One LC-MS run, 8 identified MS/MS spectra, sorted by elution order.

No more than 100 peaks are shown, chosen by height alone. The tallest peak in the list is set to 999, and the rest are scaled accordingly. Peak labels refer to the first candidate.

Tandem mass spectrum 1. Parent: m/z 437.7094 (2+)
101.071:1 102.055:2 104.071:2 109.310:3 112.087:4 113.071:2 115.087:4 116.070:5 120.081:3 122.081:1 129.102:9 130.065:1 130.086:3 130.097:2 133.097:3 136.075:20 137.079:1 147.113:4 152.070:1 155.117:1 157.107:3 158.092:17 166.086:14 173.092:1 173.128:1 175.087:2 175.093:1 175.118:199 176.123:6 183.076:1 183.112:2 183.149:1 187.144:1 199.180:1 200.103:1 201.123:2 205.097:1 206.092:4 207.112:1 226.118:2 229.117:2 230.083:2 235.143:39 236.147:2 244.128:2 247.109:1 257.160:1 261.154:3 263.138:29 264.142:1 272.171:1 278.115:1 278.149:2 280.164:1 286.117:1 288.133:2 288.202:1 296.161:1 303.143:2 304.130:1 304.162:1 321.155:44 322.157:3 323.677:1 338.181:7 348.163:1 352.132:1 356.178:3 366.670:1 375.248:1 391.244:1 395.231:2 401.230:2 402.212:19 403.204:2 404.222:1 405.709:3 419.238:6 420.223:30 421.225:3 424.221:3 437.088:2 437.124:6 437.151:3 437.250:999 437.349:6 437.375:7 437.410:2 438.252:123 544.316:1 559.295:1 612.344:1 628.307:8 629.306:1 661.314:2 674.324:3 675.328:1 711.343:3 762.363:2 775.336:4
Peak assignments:
ion	m/z
y1+ +K	147.113
y2+ +N	261.154
y3+ +Y	424.221
y5+ +GF	628.307
y6+ +M(ox)	775.336
b2+ +VM(ox)	247.109
b3+ +G	304.130
y1-H2O+	129.102
y1-NH3+	130.086
y2-NH3+	244.128
y6-CH4SO+	711.343
b2-CH4SO+	183.112
b3-H2O+	286.117
p-CH4SO++	405.709
Imm-F	120.081
Imm-Y	136.075
Imm-Y iso1	137.079
y5+ iso1	629.306
Candidate: VM(ox)GFYNK (good)
Elemental formula: C40H59N9O11S
Share of listed intensity explained: 4%
Bond coverage: 6 of 6
Order not shown by the fragments: none

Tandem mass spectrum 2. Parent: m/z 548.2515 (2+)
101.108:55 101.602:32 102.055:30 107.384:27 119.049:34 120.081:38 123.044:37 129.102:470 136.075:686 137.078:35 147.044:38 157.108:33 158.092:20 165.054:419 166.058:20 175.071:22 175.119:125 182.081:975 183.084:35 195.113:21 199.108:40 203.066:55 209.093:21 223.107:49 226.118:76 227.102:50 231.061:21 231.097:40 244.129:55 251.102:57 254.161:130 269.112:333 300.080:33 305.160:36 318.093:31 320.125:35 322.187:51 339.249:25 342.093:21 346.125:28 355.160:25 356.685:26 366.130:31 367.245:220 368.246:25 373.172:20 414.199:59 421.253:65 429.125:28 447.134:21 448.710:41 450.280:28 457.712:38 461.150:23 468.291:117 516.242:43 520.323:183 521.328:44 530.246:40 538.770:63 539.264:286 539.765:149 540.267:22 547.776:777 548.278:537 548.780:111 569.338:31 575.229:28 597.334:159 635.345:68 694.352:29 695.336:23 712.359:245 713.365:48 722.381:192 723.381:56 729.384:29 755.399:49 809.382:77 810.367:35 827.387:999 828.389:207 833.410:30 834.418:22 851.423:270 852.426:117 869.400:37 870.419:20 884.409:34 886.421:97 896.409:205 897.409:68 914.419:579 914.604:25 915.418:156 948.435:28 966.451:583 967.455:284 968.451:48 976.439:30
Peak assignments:
ion	m/z
y1+ +Y	182.081
y2+ +S	269.112
b2+ +RP	254.161
b3+ +I	367.245
b4+ +T	468.291
b5+ +E	597.334
b6+ +D	712.359
b6++	356.685
b7+ +D	827.387
b7++	414.199
b8+ +S	914.419
b8++	457.712
y2-H2O+	251.102
y3-H2O+	366.130
b4-H2O+	450.280
b6-H2O+	694.352
b6-NH3+	695.336
b7-H2O+	809.382
b7-NH3+	810.367
b8-H2O+	896.409
b8-H2O++	448.710
a3+	339.249
a5+	569.338
a8+	886.421
internal-DS-CO	175.071
internal-DS	203.066
internal-DD	231.061
internal-TE	231.097
internal-DDS-H2O	300.080
internal-DDS	318.093
internal-TED	346.125
internal-EDDS	447.134
internal-TEDD	461.150
Imm-E	102.055
Imm-Y	136.075
Imm-Y iso1	137.078
y1+ iso1	183.084
b3+ iso1	368.246
b6+ iso1	713.365
b7+ iso1	828.389
b8-H2O+ iso1	897.409
b8+ iso1	915.418
Candidate: RPITEDDSY (firm)
Elemental formula: C46H70N12O19
Share of listed intensity explained: 50%
Bond coverage: 7 of 8
Protein match: ACT domain-containing protein (Mp_7g00560, A0AAF6BUS6)
Order not shown by the fragments: R1-P2
Probable second peptide in the scan: KDESDVVFR (2+, m/z 547.78): y1+ 175.119, b2+ 244.129, y2+ 322.187, b3+ 373.172, y3+ 421.253, y4+ 520.323, b5+ 575.229, y5+ 635.345, y6+ 722.381, y7+ 851.423, y8+ 966.451

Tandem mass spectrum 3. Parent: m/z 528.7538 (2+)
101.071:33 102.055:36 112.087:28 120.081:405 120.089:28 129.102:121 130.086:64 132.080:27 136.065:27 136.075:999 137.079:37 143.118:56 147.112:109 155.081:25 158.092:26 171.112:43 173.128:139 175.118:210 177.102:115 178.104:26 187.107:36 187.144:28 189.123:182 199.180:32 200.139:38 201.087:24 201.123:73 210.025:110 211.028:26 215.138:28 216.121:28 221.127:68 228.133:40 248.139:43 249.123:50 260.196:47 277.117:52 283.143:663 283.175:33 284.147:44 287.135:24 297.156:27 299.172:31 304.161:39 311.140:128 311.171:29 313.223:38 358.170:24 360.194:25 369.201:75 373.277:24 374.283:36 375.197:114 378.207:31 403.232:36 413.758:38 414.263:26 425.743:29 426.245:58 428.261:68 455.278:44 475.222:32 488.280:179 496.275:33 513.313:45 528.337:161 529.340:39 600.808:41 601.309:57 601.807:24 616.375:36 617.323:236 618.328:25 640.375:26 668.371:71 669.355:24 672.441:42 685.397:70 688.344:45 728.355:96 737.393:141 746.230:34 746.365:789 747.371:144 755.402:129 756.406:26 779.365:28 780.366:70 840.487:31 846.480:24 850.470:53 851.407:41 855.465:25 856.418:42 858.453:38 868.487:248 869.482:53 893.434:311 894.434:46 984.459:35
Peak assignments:
ion	m/z
y1+ +R	175.118
y2+ +E	304.161
y3+ +A	375.197
y4+ +L	488.280
y5+ +E	617.323
y6+ +E	746.365
y7+ +F	893.434
b2+ +YF	311.140
y1-NH3+	158.092
y2-NH3+	287.135
y3-NH3+	358.170
y6-H2O+	728.355
a2+	283.143
internal-AE	201.087
internal-FE-CO	249.123
internal-FE	277.117
Imm-E	102.055
Imm-R-NH3	112.087
Imm-F	120.081
Imm-Y	136.075
Imm-Y iso1	137.079
a2+ iso1	284.147
y5+ iso1	618.328
y6+ iso1	747.371
y7+ iso1	894.434
Candidate: YFEELAER (firm)
Elemental formula: C48H69N11O16
Share of listed intensity explained: 54%
Bond coverage: 7 of 7
Protein match: AIG1-type G domain-containing protein (AXG93_3296s1110, A0A176WM66)
Order not shown by the fragments: none

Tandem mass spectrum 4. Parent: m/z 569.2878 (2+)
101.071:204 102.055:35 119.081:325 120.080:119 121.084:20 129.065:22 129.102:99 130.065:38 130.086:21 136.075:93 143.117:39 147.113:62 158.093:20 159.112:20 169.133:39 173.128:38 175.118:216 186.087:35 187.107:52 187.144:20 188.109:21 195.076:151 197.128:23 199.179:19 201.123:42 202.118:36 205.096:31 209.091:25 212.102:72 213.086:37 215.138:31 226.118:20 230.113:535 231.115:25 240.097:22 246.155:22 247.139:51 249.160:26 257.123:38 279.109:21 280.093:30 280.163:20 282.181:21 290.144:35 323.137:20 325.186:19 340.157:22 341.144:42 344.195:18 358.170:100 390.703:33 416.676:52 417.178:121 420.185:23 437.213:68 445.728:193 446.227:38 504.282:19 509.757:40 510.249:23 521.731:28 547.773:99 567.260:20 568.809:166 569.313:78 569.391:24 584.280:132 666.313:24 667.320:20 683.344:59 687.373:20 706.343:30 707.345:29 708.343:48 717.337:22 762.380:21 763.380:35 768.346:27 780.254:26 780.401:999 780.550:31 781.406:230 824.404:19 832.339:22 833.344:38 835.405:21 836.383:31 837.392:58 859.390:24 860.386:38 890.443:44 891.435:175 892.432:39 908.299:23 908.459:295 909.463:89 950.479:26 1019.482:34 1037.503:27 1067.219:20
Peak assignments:
ion	m/z
y1+ +R	175.118
y2+ +D	290.144
y3+ +F	437.213
y4+ +F	584.280
y5+ +V	683.344
y6+ +P	780.401
y6++	390.703
y7+ +Q	908.459
b2+ +TQ	230.113
b3+ +Q	358.170
y1-NH3+	158.093
y3-NH3+	420.185
y4-NH3+	567.260
y6-NH3+	763.380
y7-H2O+	890.443
y7-NH3+	891.435
y7-H2O++	445.728
y8-NH3+	1019.482
y8-H2O++	509.757
y8-NH3++	510.249
b2-H2O+	212.102
b2-NH3+	213.086
b3-H2O+	340.157
b3-NH3+	341.144
a2+	202.118
internal-PV-CO	169.133
internal-PV	197.128
internal-QP	226.118
internal-QQ	257.123
internal-QPV	325.186
internal-PVF	344.195
Imm-Q	101.071
Imm-F	120.080
Imm-F iso1	121.084
b2+ iso1	231.115
y7-H2O++ iso1	446.227
y6+ iso1	781.406
y7-NH3+ iso1	892.432
y7+ iso1	909.463
Candidate: TQQPVFFDR (firm)
Elemental formula: C52H76N14O15
Share of listed intensity explained: 61%
Bond coverage: 7 of 8
Protein match: Patatin (AXG93_3943s1250, A0A176WD98)
Order not shown by the fragments: T1-Q2

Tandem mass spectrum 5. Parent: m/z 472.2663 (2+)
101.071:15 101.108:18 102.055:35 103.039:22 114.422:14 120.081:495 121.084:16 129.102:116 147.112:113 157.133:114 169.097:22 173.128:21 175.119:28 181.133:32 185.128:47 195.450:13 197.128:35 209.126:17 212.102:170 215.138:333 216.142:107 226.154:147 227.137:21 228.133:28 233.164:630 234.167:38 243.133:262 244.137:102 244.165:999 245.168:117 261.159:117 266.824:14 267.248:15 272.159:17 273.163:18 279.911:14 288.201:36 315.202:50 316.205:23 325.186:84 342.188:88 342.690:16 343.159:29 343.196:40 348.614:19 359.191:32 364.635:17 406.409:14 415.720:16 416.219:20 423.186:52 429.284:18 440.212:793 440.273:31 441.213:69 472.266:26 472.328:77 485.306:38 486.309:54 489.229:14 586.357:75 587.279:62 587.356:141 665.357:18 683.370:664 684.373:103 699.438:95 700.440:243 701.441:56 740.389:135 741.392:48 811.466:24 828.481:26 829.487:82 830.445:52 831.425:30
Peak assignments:
ion	m/z
y1+ +K	147.112
y2+ +P	244.165
y3+ +D	359.191
y6+ +PNL	683.370
y6++	342.188
y7+ +F	830.445
y7++	415.720
b2+ +IF	261.159
y1-H2O+	129.102
y2-H2O+	226.154
y2-NH3+	227.137
y6-H2O+	665.357
a2+	233.164
p++	472.266
internal-PN	212.102
internal-NL	228.133
internal-PNL	325.186
internal-NLD	343.159
internal-PNLD	440.212
Imm-K	101.108
Imm-F	120.081
Imm-F iso1	121.084
a2+ iso1	234.167
y2+ iso1	245.168
y6++ iso1	342.690
internal-PNLD iso1	441.213
y6+ iso1	684.373
Candidate: IFPNLDPK (good)
Elemental formula: C45H70N10O12
Share of listed intensity explained: 64%
Bond coverage: 5 of 7
Protein match: Peroxidase (AXG93_1847s1520, A0A176VGG8)
Order not shown by the fragments: P3-L5
Probable second peptide in the scan: LEITGLAPK (2+, m/z 471.29): b2+ 243.133, y3+ 315.202, y5+ 485.306, y6+ 586.357, y7+ 699.438, y8+ 828.481

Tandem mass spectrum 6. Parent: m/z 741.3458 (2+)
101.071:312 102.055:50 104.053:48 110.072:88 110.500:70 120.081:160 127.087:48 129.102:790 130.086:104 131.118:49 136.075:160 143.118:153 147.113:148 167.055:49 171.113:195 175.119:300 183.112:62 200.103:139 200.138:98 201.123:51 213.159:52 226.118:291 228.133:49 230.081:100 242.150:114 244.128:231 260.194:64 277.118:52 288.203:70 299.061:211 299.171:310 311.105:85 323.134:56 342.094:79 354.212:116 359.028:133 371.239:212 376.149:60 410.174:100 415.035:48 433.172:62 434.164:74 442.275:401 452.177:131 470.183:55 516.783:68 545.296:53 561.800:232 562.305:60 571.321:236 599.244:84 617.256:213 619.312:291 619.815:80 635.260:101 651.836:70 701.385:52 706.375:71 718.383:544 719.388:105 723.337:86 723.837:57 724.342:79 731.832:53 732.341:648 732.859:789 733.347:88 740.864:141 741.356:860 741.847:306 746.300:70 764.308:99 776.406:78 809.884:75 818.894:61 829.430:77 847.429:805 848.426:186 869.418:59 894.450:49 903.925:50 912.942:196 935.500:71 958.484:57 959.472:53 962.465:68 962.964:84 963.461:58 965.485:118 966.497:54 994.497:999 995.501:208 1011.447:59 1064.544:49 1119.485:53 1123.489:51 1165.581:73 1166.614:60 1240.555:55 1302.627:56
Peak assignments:
ion	m/z
y1+ +R	175.119
y3+ +PV	371.239
y4+ +A	442.275
y5+ +E	571.321
y6+ +F	718.383
y7+ +E	847.429
y8+ +F	994.497
y9++ +K	561.800
y10++ +D	619.312
b5+	635.260
b6+ +E	764.308
y3-NH3+	354.212
b3-H2O+	342.094
b4-H2O+	470.183
b5-H2O+	617.256
b6-H2O+	746.300
a1+	102.055
p-H2O++	732.341
internal-DK	244.128
internal-FE	277.118
Imm-F	120.081
y9++ iso1	562.305
y10++ iso1	619.815
y6+ iso1	719.388
y7+ iso1	848.426
y8+ iso1	995.501
Candidate: EDDKFEFEAPVR (firm)
Elemental formula: C66H96N16O23
Share of listed intensity explained: 42%
Bond coverage: 9 of 11
Order not shown by the fragments: E1-D2, P10-V11

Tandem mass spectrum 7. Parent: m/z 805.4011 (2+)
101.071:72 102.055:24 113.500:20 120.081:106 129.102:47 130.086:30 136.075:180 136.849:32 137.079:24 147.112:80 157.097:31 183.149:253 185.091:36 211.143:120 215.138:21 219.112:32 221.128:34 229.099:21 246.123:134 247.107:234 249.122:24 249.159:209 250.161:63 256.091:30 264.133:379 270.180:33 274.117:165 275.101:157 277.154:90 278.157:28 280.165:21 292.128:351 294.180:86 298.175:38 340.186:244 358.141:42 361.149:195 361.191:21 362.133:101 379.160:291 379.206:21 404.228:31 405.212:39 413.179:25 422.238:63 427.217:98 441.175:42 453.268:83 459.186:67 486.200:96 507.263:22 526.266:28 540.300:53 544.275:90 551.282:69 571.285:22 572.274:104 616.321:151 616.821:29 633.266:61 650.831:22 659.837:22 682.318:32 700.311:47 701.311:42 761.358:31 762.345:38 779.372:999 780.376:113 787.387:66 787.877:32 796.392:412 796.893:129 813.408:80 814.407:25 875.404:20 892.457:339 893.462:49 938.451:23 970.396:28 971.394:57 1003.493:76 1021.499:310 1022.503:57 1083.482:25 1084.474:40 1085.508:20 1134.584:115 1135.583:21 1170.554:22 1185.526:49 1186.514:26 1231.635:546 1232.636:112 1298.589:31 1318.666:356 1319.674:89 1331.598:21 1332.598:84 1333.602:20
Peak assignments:
ion	m/z
y1+ +K	147.112
y2+ +F	294.180
y3+ +Q	422.238
y4+ +E	551.282
y5+ +M	682.318
y6+ +P	779.372
y7+ +L	892.457
y8+ +E	1021.499
y9+ +I	1134.584
y10+ +P	1231.635
y10++	616.321
y11+ +S	1318.666
y11++	659.837
b2+ +QY	292.128
b3+ +S	379.160
y1-H2O+	129.102
y1-NH3+	130.086
y2-NH3+	277.154
y3-H2O+	404.228
y3-NH3+	405.212
y6-H2O+	761.358
y6-NH3+	762.345
y8-H2O+	1003.493
y11-H2O++	650.831
b2-H2O+	274.117
b2-NH3+	275.101
b3-H2O+	361.149
b3-NH3+	362.133
b4-NH3+	459.186
b5-H2O+	571.285
b5-NH3+	572.274
b7-H2O+	813.408
b10-H2O+	1170.554
a1+	101.071
a2+	264.133
p-H2O++	796.392
internal-SP-CO	157.097
internal-PI-CO	183.149
internal-SP	185.091
internal-PI	211.143
internal-PM	229.099
internal-SPI-H2O	280.165
internal-SPI	298.175
internal-PIE	340.186
internal-PME	358.141
internal-SPIE	427.217
internal-PIEL	453.268
internal-PMEQ	486.200
internal-PMEQF	633.266
Imm-E	102.055
Imm-F	120.081
Imm-Y	136.075
Imm-Y iso1	137.079
y2-NH3+ iso1	278.157
y10++ iso1	616.821
y6+ iso1	780.376
p-H2O++ iso1	796.893
b7-H2O+ iso1	814.407
y7+ iso1	893.462
y8+ iso1	1022.503
y9+ iso1	1135.583
y10+ iso1	1232.636
y11+ iso1	1319.674
Candidate: QYSPIELPMEQFK (firm)
Elemental formula: C74H112N16O22S
Share of listed intensity explained: 82%
Bond coverage: 11 of 12
Order not shown by the fragments: Q1-Y2

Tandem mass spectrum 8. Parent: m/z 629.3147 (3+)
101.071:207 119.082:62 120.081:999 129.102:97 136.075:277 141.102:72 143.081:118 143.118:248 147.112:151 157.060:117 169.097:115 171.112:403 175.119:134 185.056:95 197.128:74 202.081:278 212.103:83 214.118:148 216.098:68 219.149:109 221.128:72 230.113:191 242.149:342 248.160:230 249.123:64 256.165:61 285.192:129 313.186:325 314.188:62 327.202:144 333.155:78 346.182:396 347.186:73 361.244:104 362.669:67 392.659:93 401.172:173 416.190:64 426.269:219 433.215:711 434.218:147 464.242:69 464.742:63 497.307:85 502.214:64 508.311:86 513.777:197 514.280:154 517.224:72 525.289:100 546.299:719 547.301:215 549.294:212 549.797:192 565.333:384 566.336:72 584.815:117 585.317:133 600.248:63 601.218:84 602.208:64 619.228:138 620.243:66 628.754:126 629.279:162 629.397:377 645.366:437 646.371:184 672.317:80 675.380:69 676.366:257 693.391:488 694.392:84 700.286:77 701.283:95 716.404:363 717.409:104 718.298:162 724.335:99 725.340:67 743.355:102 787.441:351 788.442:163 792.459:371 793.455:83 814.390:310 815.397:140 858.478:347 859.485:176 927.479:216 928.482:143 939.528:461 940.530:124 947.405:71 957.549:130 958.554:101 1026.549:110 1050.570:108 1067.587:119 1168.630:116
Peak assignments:
ion	m/z
y1+ +K	147.112
y2+ +T	248.160
y3+ +I	361.244
y4+ +F	508.311
y5+ +G	565.333
y6+ +Q	693.391
y7+ +V	792.459
y8+ +F	939.528
y9+ +Q	1067.587
y10+ +T	1168.630
y10++	584.815
b2+ +SN	202.081
b6+	619.228
b7+ +V	718.298
b9+ +TQ	947.405
y1-H2O+	129.102
y6-H2O+	675.380
y6-NH3+	676.366
y9-H2O++	525.289
b2-NH3+	185.056
b6-H2O+	601.218
b6-NH3+	602.208
b7-H2O+	700.286
internal-QGF	333.155
Imm-Q	101.071
Imm-F	120.081
y5+ iso1	566.336
y10++ iso1	585.317
y6+ iso1	694.392
y8+ iso1	940.530
Candidate: SNSDTNVTQFVQGFITK (firm)
Elemental formula: C82H128N22O29
Share of listed intensity explained: 32%
Bond coverage: 12 of 16
Protein match: SEC7 domain-containing protein (AXG93_2637s1050, A0A176VEI4)
Order not shown by the fragments: S1-N2, S3-N6
Probable second peptide in the scan: VAAAIADSDIVAAAVLSGNR (3+, m/z 628.68): b2+ 171.112, y1+ 175.119, b3+ 242.149, b4+ 313.186, y3+ 346.182, b5+ 426.269, y4+ 433.215, b6+ 497.307, y5+ 546.299, y6+ 645.366, y7+ 716.404, y8+ 787.441, b9+ 814.390, y9+ 858.478, b10+ 927.479, y10+ 957.549, b11+ 1026.549

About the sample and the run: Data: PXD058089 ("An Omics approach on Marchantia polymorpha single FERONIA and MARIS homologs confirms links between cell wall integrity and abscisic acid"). Taxonomy: Marchantia polymorpha. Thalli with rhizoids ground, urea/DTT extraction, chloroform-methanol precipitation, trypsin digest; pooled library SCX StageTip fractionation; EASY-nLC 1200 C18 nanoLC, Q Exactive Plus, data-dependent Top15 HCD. The sample was digested using trypsin. For these measurements the instrument was Q Exactive Plus and fragmentation was done by HCD.